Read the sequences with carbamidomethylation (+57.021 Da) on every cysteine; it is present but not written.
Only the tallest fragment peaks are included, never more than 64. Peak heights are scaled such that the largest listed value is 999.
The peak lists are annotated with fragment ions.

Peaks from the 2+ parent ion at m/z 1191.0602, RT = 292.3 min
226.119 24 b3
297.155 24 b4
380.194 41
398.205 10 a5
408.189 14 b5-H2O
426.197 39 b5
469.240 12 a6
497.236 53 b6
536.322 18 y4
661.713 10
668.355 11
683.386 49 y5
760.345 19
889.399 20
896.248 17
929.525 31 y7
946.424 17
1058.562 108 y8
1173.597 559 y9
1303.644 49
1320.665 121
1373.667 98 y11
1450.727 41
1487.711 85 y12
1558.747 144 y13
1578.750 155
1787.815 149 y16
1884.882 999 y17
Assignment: PGAAEAPGGDANAEDEFVFTLFR [near certain, 99%]
PTMs: none
Calculated mass: 2380.0972 Da
Explained intensity: 83%
Bond coverage: 13 of 22
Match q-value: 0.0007
Organism: Toxoplasma gondii

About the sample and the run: The study covers Homo sapiens and Toxoplasma gondii RH. Sample details: strain: RH AP2XII-1 mAID / AP2XI-2 mAID; material: infected human foreskin fibroblast cells; genotype: AP2XII-1 and AP2XI-2 conditional double knockdown (auxin-inducible degron); treatment: indole-3-acetic acid (AP2 depletion); time: 48 h; medium: DMEM with 10% fetal bovine serum. Enzymatic digestion was performed using trypsin. Instrument: Q Exactive HF.